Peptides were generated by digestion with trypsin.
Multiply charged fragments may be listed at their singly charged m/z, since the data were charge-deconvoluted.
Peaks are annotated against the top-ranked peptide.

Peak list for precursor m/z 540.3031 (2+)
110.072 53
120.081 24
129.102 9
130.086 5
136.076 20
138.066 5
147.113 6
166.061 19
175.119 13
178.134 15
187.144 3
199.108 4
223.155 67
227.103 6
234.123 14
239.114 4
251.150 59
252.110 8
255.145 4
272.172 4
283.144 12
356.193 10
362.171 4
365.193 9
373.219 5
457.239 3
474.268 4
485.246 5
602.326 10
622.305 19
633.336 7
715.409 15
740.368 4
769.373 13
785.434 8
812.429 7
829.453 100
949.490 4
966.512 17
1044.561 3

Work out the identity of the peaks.
y1 +R 175.119 | y2 +P 272.172 | y3 +T 373.219 | y5 +PY 633.336 | y7 +PV 829.453 | b2 +HI 251.150 | y2-NH3 255.145 | y3-NH3 356.193 | y7-NH3 812.429 | a2 223.155 | internal TP 199.108 | internal PYT 362.171 | immonium H 110.072 | immonium Y 136.076

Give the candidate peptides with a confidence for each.
HIPVPYTPR (99%)

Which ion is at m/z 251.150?
At m/z 251.150: b2, corresponding to the first 2 residues (HI), charge 1+.

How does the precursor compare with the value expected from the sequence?
The calculated m/z comes out at 540.3035, for an error of -0.7 ppm.

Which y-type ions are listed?
y1, y2, y3, y5 and y7.

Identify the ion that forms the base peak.
For m/z 829.453, the assignment is y7: the last 7 residues (PVPYTPR), charge 1+.